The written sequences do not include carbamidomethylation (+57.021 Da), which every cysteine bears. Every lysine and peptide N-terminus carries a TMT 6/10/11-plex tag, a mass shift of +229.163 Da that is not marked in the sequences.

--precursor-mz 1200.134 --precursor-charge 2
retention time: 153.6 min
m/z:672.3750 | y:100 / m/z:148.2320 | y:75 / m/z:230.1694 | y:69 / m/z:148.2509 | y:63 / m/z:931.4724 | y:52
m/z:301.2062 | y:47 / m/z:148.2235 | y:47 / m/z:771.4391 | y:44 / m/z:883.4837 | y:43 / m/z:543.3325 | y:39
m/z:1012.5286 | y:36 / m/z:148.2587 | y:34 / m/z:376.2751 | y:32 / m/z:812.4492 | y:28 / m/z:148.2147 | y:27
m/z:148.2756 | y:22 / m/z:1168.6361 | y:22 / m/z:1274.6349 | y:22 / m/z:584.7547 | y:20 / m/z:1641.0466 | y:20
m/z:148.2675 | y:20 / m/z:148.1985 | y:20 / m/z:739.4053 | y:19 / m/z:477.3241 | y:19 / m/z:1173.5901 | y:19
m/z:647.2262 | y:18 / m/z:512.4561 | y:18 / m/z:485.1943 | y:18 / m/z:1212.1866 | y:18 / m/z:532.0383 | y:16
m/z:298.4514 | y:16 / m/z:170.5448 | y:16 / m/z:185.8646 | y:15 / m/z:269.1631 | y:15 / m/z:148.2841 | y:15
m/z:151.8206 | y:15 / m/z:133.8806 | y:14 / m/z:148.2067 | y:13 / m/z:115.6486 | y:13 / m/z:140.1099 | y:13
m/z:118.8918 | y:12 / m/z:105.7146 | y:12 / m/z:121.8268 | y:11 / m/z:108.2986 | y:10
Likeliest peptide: ALEEVCIETIEAGFMTK (prob. 0.99)
Mods: only the fixed ones
Bonds covered: 12 of 16
Protein match: Isocitrate dehydrogenase [NADP] (IDH1, A0ABI7YFB6)
Location: 369-385
Taxon: Felis catus
Neutral mass: 2398.253 Da
Annotated peaks: 376.2751 y1; 477.3241 y2; 812.4492 y5; 883.4837 y6; 1012.5286 y7; 301.2062 b1; 543.3325 b3; 672.3750 b4; 771.4391 b5; 931.4724 b6; 1173.5901 b8; 1274.6349 b9; 230.1694 whole tag

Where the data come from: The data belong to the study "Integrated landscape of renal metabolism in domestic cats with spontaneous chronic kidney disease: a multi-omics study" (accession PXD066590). Organism of origin: Felis catus. Experimental condition: material: kidney cortex. The digestion used trypsin. The mass spectrometer used for acquisition was Orbitrap Fusion Lumos.